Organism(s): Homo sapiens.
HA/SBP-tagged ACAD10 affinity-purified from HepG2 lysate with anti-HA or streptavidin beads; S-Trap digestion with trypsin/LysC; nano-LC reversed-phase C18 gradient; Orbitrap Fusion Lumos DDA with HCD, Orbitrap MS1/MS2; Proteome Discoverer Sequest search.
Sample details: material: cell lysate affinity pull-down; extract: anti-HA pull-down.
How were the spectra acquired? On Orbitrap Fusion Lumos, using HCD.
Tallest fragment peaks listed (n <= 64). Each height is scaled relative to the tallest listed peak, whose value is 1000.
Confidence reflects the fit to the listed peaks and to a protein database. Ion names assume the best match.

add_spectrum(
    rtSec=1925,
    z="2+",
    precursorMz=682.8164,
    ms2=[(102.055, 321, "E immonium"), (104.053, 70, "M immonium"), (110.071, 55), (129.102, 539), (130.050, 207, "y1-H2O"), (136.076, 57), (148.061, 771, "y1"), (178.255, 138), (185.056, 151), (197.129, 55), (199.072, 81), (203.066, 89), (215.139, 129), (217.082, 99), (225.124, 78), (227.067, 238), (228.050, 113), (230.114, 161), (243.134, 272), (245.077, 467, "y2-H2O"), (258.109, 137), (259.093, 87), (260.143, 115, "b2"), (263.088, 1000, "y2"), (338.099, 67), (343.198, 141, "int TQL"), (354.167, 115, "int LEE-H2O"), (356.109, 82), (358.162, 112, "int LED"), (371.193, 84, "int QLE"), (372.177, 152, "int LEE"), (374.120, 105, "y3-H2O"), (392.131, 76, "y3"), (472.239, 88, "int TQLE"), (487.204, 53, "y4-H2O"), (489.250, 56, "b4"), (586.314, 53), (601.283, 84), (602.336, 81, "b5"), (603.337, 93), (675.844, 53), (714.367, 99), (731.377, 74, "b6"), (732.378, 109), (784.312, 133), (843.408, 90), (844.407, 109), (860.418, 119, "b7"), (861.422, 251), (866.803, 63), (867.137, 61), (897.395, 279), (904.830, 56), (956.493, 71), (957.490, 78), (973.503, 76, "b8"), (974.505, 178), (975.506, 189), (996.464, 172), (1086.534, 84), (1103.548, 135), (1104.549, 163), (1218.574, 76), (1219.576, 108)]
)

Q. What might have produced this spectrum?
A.
* MKTQLEELEDE - firm

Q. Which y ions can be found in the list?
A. y1, y2 and y3.

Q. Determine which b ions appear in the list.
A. b2, b4, b5, b6, b7 and b8.